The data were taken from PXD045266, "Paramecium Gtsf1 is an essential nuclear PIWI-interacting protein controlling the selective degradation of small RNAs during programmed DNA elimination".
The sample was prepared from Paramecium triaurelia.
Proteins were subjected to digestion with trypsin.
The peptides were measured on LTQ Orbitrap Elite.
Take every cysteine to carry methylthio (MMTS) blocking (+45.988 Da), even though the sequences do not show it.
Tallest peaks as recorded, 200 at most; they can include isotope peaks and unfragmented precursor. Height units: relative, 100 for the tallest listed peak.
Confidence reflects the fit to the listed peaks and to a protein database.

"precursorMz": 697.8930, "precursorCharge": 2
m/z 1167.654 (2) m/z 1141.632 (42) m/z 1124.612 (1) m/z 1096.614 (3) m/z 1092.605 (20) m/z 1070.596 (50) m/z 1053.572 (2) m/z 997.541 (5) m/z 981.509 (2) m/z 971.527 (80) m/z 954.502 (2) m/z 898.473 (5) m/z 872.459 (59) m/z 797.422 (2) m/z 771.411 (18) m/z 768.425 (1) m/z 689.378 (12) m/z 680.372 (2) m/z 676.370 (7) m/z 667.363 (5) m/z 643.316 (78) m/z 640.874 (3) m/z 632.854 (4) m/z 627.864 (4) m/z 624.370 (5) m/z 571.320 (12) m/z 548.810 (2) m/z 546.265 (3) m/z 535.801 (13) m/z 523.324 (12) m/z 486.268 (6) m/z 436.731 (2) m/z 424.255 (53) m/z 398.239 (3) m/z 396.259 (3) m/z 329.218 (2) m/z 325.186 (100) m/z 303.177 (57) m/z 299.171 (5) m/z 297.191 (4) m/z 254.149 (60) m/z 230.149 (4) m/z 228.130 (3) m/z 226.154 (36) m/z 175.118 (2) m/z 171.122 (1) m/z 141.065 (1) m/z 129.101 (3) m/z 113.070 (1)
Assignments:
175.118,y1 +R
303.177,y2 +Q
546.265,y5 +GAD
643.316,y6 +P
771.411,y7 +K
872.459,y8 +T
436.731,y8++
971.527,y9 +V
486.268,y9++
1070.596,y10 +V
535.801,y10++
1141.632,y11 +A
571.320,y11++
627.864,y12++ +L
141.065,b1 +[+26.0157]-N
254.149,b2 +L
325.186,b3 +A
424.255,b4 +V
523.324,b5 +V
624.370,b6 +T
1092.605,b11
954.502,y9-NH3
1053.572,y10-NH3
1124.612,y11-NH3
113.070,a1
226.154,a2
297.191,a3
396.259,a4
689.378,precursor-NH3++
230.149,internal TK
329.218,internal VTK
Putative peptide: [+26.0157]-NLAVVTKPGADQR
Confidence: 0.85
Precursor mass error: +2.6 ppm
Cleavages seen: 10 of 12
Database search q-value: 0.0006
Residues the ladder does not order: G9-D11